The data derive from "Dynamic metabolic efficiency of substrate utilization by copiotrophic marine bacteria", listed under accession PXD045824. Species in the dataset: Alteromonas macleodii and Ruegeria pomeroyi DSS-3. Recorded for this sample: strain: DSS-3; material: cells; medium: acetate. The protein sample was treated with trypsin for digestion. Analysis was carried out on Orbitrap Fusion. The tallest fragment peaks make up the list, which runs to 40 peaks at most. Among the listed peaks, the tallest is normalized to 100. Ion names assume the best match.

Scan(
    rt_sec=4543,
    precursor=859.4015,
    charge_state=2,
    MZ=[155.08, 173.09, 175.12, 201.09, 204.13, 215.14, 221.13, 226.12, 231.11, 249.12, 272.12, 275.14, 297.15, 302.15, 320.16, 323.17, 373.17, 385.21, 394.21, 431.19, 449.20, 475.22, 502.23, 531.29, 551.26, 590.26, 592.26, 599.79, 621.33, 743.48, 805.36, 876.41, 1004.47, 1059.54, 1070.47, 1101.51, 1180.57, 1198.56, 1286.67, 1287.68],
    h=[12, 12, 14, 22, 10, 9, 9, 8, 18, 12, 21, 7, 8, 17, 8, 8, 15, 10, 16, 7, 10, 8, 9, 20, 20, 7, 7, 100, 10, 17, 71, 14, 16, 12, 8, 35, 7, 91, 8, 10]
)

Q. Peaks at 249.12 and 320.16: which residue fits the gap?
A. The residue mass of alanine (A) is 71.04, which matches the gap of 71.04.

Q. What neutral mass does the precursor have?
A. The value is 1716.788 Da, the product of (m/z − 1.00728) and 2.

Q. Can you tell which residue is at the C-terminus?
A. It is lysine (K).

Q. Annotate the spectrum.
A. 204.13 y2; 805.36 y7; 876.41 y8; 1004.47 y10; 1101.51 y11; 551.26 y11 2+; 1198.56 y12; 599.79 y12 2+; 249.12 b2; 320.16 b3; 449.20 b4; 1180.57 y12-H2O; 231.11 b2-H2O; 302.15 b3-H2O; 431.19 b4-H2O; 502.23 b5-H2O; 221.13 a2; 155.08 int(PG); 173.09 int(TA); 201.09 int(AE); 226.12 int(PGA); 272.12 int(AEA); 297.15 int(PGAA); 323.17 int(APPG); 373.17 int(TAEA); 394.21 int(PPGAA)

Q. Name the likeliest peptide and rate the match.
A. FTAEAPPGAAPGTC(+57.02)WGK, almost certain

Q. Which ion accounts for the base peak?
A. m/z 599.79 is assigned as y12 2+, that is, the last 12 residues (PPGAAPGTCWGK), charge 2+.

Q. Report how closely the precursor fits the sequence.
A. Calculated m/z: 859.4038; error: -2.6 ppm.

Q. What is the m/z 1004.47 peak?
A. mz=1004.47; ion=y10; description=the last 10 residues (GAAPGTCWGK), charge 1+

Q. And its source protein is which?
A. Lipoprotein, putative (SPO1349, Q5LTR4, Ruegeria pomeroyi), residues 37 to 53.